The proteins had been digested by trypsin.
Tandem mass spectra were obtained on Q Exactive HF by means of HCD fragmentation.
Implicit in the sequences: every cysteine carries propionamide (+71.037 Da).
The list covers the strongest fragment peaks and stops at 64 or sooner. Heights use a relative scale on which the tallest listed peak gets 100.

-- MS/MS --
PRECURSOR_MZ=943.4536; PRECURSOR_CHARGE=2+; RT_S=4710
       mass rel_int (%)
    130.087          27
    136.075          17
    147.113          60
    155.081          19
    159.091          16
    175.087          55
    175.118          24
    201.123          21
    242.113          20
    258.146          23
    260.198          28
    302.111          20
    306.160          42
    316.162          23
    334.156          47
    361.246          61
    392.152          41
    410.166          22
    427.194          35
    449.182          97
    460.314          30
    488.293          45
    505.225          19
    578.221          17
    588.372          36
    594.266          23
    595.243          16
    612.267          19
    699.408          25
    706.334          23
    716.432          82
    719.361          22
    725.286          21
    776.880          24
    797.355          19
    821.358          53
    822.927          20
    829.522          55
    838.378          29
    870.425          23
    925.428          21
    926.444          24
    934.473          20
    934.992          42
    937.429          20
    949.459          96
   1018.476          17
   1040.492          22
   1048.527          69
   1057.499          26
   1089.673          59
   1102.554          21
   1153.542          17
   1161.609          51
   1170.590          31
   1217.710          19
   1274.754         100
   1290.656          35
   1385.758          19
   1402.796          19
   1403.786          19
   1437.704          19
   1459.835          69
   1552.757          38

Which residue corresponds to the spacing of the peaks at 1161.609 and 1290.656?
Measured gap 129.047 versus residue mass 129.043: a match to glutamate (E).

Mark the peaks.
  147.113 y1+ +K
  706.334 y6+
  821.358 y7+ +D
  949.459 y8+ +K
  1048.527 y9+ +V
  1161.609 y10+ +L
  1290.656 y11+ +E
  1437.704 y12+ +F
  719.361 y12++
  1552.757 y13+ +D
  776.880 y13++
  334.156 b2+ +FW
  449.182 b3+ +D
  725.286 b5+ +FE
  838.378 b6+ +L
  937.429 b7+ +V
  130.087 y1-NH3+
  258.146 y2-NH3+
  797.355 b13-H2O++
  306.160 a2+
  578.221 int(WDFE)
  159.091 imm. W

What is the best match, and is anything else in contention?
FWDFELVKDENSTQK, probability 0.99

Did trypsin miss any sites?
1: after K8.

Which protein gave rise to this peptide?
WD repeat-containing protein 3 (WDR3, Q9UNX4), residues 522 to 536.

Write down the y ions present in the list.
y1, y6, y7, y8, y9, y10, y11, y12 and y13.